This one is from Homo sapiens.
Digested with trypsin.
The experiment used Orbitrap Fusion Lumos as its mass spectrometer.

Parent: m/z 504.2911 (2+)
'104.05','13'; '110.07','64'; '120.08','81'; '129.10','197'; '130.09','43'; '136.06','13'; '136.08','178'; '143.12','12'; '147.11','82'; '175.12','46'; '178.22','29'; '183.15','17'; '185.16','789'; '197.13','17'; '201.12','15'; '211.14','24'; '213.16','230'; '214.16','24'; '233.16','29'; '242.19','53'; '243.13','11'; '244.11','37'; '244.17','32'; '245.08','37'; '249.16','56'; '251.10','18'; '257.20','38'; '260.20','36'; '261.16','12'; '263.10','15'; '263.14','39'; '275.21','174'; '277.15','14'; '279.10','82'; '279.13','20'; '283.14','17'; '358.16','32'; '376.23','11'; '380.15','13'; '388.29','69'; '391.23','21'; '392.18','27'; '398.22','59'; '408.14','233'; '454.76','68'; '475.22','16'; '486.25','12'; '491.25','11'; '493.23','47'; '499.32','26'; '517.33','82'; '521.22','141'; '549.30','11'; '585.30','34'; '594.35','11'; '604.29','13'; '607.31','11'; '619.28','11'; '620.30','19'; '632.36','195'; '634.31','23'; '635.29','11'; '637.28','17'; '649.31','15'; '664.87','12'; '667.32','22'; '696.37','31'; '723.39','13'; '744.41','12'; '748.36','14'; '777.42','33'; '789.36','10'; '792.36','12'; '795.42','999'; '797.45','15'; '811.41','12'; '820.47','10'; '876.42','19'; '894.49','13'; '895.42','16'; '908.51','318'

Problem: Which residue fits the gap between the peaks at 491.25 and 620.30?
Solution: Here the gap is 129.05, a match for glutamate (E) with its residue mass of 129.04.

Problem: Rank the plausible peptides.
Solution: YLVDEIKK
Chance of being right: 99%

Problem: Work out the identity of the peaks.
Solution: y1-H2O = 129.10; y5 = 632.36; imm. Y = 136.08; y2 = 275.21; y1 = 147.11; y4 = 517.33; y3 = 388.29; a2 = 249.16; y1-NH3 = 130.09; y2-H2O = 257.20; y4-H2O = 499.32; b5 = 620.30; b2 = 277.15; b4 = 491.25; b3 = 376.23